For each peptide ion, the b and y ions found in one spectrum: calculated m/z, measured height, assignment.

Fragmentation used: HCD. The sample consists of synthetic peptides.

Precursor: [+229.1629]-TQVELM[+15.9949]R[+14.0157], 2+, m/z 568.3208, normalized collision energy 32
> 189.135, 100 [y(1)]
> 331.218, 36 [b(1)]
> 336.170, 2 [y(2)]
> 449.254, 20 [y(3)]
> 459.276, 27 [b(2)]
> 558.345, 34 [b(3)]
> 578.297, 5 [y(4)]
> 677.365, 5 [y(5)]
> 687.387, 74 [b(4)]
> 800.472, 42 [b(5)]
> 805.424, 6 [y(6)]
> 947.507, 15 [b(6)]

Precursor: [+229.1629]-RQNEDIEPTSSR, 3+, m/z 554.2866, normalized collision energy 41
> 175.119, 15 [y(1)]
> 193.639, 3 [b(1)^2+]
> 257.669, 2 [b(2)^2+]
> 262.151, 4 [y(2)]
> 274.145, 6 [y(5)^2+]
> 314.690, 3 [b(3)^2+]
> 349.183, 6 [y(3)]
> 379.211, 8 [b(4)^2+]
> 386.271, 3 [b(1)]
> 436.725, 100 [b(5)^2+]
> 450.231, 11 [y(4)]
> 493.267, 10 [b(6)^2+]
> 547.283, 58 [y(5)]
> 557.788, 28 [b(7)^2+]
> 606.315, 5 [b(8)^2+]
> 628.373, 1 [b(3)]
> 656.838, 2 [b(9)^2+]
> 676.326, 11 [y(6)]
> 757.415, 2 [b(4)]
> 789.410, 15 [y(7)]
> 872.442, 13 [b(5)]
> 904.437, 5 [y(8)]
> 985.526, 2 [b(6)]
> 1033.480, 1 [y(9)]
> 1114.569, 5 [b(7)]
> 1147.523, 1 [y(10)]

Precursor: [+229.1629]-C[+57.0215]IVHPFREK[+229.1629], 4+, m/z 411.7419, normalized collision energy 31
> 302.518, 6 [y(5)^3+]
> 331.213, 1 [y(3)^2+]
> 348.205, 5 [y(6)^3+]
> 370.210, 5 [b(4)^2+]
> 376.276, 4 [y(1)]
> 390.201, 16 [b(1)]
> 453.274, 100 [y(5)^2+]
> 503.285, 29 [b(2)]
> 505.318, 12 [y(2)]
> 521.803, 24 [y(6)^2+]
> 571.338, 4 [y(7)^2+]
> 602.353, 34 [b(3)]
> 627.880, 2 [y(8)^2+]
> 739.412, 2 [b(4)]

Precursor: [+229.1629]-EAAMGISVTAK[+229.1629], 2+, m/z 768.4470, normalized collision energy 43
> 359.213, 100 [b(1)]
> 376.276, 56 [y(1)]
> 430.250, 93 [b(2)]
> 447.313, 36 [y(2)]
> 501.287, 95 [b(3)]
> 548.361, 40 [y(3)]
> 632.328, 38 [b(4)]
> 647.429, 10 [y(4)]
> 689.349, 71 [b(5)]
> 734.461, 23 [y(5)]
> 802.433, 26 [b(6)]
> 847.545, 4 [y(6)]
> 889.465, 23 [b(7)]
> 904.567, 10 [y(7)]
> 988.534, 4 [b(8)]
> 1035.607, 5 [y(8)]
> 1089.581, 4 [b(9)]
> 1106.644, 2 [y(9)]
> 1160.618, 2 [b(10)]
> 1177.681, 3 [y(10)]

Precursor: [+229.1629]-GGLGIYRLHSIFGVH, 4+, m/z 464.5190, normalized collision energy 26
> 156.077, 95 [y(1)]
> 255.145, 9 [y(2)]
> 286.663, 2 [y(5)^2+]
> 312.167, 16 [y(3)]
> 330.179, 5 [y(6)^2+]
> 344.213, 21 [b(2)]
> 399.575, 35 [b(9)^3+]
> 410.224, 4 [y(10)^3+]
> 428.586, 56 [b(10)^3+]
> 447.919, 5 [y(11)^3+]
> 459.235, 100 [y(4)]
> 466.280, 14 [b(11)^3+]
> 466.926, 14 [y(12)^3+]
> 473.787, 16 [b(7)^2+]
> 514.319, 51 [b(4)]
> 515.303, 16 [b(12)^3+]
> 530.329, 35 [b(8)^2+]
> 533.301, 4 [y(9)^2+]
> 534.310, 23 [b(13)^3+]
> 567.333, 7 [b(14)^3+]
> 572.319, 18 [y(5)]
> 598.859, 70 [b(9)^2+]
> 614.833, 40 [y(10)^2+]
> 642.375, 40 [b(10)^2+]
> 659.351, 16 [y(6)]
> 671.375, 4 [y(11)^2+]
> 698.917, 7 [b(11)^2+]
> 699.886, 9 [y(12)^2+]
> 800.962, 18 [b(13)^2+]

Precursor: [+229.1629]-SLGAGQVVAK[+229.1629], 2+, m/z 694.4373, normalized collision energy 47
> 317.202, 100 [b(1)]
> 376.276, 55 [y(1)]
> 430.286, 36 [b(2)]
> 447.313, 49 [y(2)]
> 487.308, 50 [b(3)]
> 546.381, 32 [y(3)]
> 558.345, 29 [b(4)]
> 615.366, 32 [b(5)]
> 645.450, 11 [y(4)]
> 743.425, 71 [b(6)]
> 830.530, 5 [y(6)]
> 842.493, 21 [b(7)]
> 941.562, 8 [b(8)]
> 958.588, 4 [y(8)]

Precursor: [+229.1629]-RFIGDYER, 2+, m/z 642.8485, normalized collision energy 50
> 175.119, 100 [y(1)]
> 304.162, 6 [y(2)]
> 352.226, 2 [b(4)^2+]
> 386.271, 14 [b(1)]
> 409.740, 22 [b(5)^2+]
> 467.225, 32 [y(3)]
> 533.340, 4 [b(2)]
> 582.252, 2 [y(4)]
> 639.273, 5 [y(5)]
> 703.445, 3 [b(4)]
> 752.357, 4 [y(6)]
> 818.472, 12 [b(5)]
> 899.426, 3 [y(7)]

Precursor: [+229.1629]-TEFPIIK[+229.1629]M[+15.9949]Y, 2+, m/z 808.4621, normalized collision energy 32
> 331.218, 27 [b(1)]
> 460.260, 100 [b(2)]
> 505.301, 2 [y(6)^2+]
> 607.329, 89 [b(3)]
> 644.407, 85 [b(7)^2+]
> 686.374, 17 [y(3)]
> 704.382, 14 [b(4)]
> 717.925, 19 [b(8)^2+]
> 817.466, 54 [b(5)]
> 912.543, 4 [y(5)]
> 930.550, 52 [b(6)]
> 1009.595, 37 [y(6)]
> 1156.664, 13 [y(7)]
> 1285.706, 8 [y(8)]

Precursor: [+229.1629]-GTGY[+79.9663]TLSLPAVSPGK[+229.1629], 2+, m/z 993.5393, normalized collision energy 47
> 287.192, 39 [b(1)]
> 376.276, 44 [y(1)]
> 388.239, 29 [b(2)]
> 433.297, 20 [y(2)]
> 445.261, 42 [b(3)]
> 530.350, 100 [y(3)]
> 599.374, 2 [y(10)^2+]
> 617.382, 42 [y(4)]
> 688.290, 27 [b(4)]
> 716.450, 5 [y(5)]
> 787.488, 3 [y(6)]
> 789.338, 21 [b(5)]
> 902.422, 12 [b(6)]
> 989.454, 5 [b(7)]
> 1102.538, 2 [b(8)]